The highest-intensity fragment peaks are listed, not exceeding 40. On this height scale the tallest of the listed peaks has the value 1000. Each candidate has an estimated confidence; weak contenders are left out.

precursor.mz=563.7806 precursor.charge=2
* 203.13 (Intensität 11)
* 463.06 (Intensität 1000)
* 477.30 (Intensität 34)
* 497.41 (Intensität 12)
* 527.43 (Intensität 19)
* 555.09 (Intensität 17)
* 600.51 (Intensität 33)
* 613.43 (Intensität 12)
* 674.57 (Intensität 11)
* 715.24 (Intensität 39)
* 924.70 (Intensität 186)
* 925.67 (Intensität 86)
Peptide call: AMPNIFMFR - 75%
Peaks accounted for: 463.06 [y7(2+)], 924.70 [y7], 925.67 [y7 13C], 600.51 [y4], 527.43 [b5], 674.57 [b6]

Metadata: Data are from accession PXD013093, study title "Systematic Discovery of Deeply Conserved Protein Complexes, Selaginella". The analysed material came from Selaginella moellendorffii. Experimental condition: run type: fraction series; material: green tissue; extract: native protein extract, size exclusion chromatography; fraction: SEC fraction 23. Peptides were generated by digestion with trypsin. The data come from Orbitrap Fusion Lumos. Fragment m/z values are accurate only to about 0.5.